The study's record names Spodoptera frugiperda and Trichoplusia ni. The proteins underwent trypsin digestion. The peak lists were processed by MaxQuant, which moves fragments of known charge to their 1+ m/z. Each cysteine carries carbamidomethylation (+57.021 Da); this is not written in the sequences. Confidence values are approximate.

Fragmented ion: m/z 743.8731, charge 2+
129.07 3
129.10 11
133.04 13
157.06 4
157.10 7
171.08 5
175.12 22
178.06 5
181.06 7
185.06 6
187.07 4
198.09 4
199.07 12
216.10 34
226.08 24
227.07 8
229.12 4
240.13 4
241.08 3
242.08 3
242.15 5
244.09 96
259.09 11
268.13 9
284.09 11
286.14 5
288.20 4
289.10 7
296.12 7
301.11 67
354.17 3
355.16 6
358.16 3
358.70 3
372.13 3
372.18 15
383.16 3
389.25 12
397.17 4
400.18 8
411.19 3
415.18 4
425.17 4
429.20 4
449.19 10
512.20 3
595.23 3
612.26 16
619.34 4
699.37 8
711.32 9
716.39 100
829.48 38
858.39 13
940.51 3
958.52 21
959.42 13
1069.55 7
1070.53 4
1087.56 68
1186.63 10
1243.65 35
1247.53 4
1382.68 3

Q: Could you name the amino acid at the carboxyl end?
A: Arginine (R).

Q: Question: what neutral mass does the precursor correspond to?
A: The expression (m/z − 1.00728) × 2 evaluates to 1485.732 Da.

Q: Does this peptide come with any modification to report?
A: No reportable modification.

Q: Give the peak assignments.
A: 175.12 = y1 +R | 288.20 = y2 +L | 389.25 = y3 +T | 619.34 = y5 +TE | 716.39 = y6 +P | 358.70 = y6^2 | 829.48 = y7 +L | 958.52 = y8 +E | 1087.56 = y9 +E | 1186.63 = y10 +V | 1243.65 = y11 +G | 244.09 = b2 +NE | 301.11 = b3 +G | 400.18 = b4 +V | 699.37 = y6-17 | 940.51 = y8-18 | 1069.55 = y9-18 | 1070.53 = y9-17 | 226.08 = b2-18 | 227.07 = b2-17 | 284.09 = b3-17 | 383.16 = b4-17 | 512.20 = b5-17 | 216.10 = a2 | 372.18 = a4 | 129.10 = internal-GV-28 | 157.10 = internal-GV | 187.07 = internal-EG | 229.12 = internal-VE | 241.08 = internal-EE-18 | 259.09 = internal-EE | 268.13 = internal-EGV-18 | 286.14 = internal-EGV | 358.16 = internal-VEE | 415.18 = internal-EGVE | 429.20 = internal-PTET

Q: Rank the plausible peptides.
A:
1. NEGVEELPTETLR (confidence 99%)